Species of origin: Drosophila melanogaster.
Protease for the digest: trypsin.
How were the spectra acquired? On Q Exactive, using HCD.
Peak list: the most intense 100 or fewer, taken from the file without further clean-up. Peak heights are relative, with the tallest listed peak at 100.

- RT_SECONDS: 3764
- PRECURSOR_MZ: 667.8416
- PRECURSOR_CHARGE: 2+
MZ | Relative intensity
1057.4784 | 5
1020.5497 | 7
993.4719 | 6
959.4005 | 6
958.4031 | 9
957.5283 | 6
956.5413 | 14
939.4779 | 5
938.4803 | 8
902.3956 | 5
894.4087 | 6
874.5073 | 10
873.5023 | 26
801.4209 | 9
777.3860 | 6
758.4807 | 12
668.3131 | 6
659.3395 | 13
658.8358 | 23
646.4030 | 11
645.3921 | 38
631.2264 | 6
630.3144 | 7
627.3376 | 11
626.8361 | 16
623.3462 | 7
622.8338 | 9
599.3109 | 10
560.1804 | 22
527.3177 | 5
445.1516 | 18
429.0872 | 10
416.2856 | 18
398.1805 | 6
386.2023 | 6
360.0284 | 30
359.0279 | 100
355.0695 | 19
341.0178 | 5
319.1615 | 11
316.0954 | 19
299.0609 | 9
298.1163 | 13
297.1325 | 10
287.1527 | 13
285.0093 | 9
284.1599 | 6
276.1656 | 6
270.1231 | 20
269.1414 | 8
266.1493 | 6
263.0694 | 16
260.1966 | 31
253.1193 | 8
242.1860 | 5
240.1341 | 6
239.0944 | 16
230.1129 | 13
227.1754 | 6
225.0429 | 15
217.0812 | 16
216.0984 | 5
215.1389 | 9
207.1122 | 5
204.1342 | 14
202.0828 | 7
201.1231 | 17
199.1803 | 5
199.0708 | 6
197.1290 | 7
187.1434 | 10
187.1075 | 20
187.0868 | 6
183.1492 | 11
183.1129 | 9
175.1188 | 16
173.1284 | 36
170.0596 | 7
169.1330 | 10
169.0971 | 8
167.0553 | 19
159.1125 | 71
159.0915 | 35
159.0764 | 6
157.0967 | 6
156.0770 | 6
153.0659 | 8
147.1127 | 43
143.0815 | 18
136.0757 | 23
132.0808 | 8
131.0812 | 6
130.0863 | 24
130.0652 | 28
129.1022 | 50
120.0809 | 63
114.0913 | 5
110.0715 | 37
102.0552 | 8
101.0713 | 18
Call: QWM(+15.99)DITQGVLK
Match confidence: near certain, 99%
Mods: oxidation on M3; Chemical formula: C59H95N15O18S; Calculated monoisotopic mass: 1333.6700 Da; Mass error: -1.0 ppm; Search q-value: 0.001
Ions assigned: y1 = 147.1127 | y2 = 260.1966 | y4 = 416.2856 | y6 = 645.3921 | y7 = 758.4807 | y8 = 873.5023 | y1-H2O = 129.1022 | y1-NH3 = 130.0863 | y2-H2O = 242.1860 | y5-NH3 = 527.3177 | y9-CH4SO = 956.5413 | b2-H2O = 297.1325 | b2-NH3 = 298.1163 | b3-CH4SO = 398.1805 | b3-NH3 = 445.1516 | b4-NH3 = 560.1804 | b8-H2O = 958.4031 | b9-H2O = 1057.4784 | a1 = 101.0713 | a2 = 287.1527 | p-H2O^2 = 658.8358 | internal TQGV = 386.2023 | Imm-W = 159.0915 | p-H2O^2 M+1 = 659.3395 | y8 M+1 = 874.5073 | b8-H2O M+1 = 959.4005